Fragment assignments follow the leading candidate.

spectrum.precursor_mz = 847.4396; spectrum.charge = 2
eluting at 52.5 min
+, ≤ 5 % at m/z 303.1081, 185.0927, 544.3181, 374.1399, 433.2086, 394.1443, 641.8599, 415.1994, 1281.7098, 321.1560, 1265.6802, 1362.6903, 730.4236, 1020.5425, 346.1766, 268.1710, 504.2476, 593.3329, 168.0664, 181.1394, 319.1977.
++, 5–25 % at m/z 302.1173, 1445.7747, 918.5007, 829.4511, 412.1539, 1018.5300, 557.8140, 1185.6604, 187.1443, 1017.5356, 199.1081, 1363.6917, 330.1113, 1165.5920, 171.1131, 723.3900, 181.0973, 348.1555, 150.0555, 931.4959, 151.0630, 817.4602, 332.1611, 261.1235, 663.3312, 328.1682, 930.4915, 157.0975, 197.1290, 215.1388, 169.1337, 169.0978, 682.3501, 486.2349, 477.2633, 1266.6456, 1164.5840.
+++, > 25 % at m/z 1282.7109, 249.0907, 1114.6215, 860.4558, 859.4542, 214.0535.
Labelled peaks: 181.14 y1 +R(+6); 268.17 y2 +S; 544.32 y4 +YL; 730.42 y6 +SV; 918.50 y8 +TS; 1114.62 y10 +PV; 557.81 y10++; 1185.66 y11 +A; 593.33 y11++; 1282.71 y12 +P; 641.86 y12++; 1445.77 y13 +Y; 723.39 y13++; 249.09 b2 +TM(ox); 412.15 b3 +Y; 1265.68 y12-NH3; 185.09 b2-CH4SO; 348.16 b3-CH4SO; 394.14 b3-H2O; 1362.69 b13-CH4SO; 169.10 internal PA; 169.13 internal PV-CO; 197.13 internal PV; 261.12 internal YP; 332.16 internal YPA
Call: TM(ox)YPAPVTSSVYLSR(+6) (probable, 90%)
Modifications: oxidation on M2 and a heavy SILAC label on R15; Precursor error: +9.3 ppm; Cleavages seen: 9 of 14

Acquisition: Origin (species): Homo sapiens. Sample details: strain: HAP1; material: cells; dose: 5 µM; time: 4 hours; extract: diGly (ubiquitin remnant) peptide enrichment. Digestion of the proteins employed trypsin. Acquisition details: instrument Q Exactive Plus, fragmentation HCD.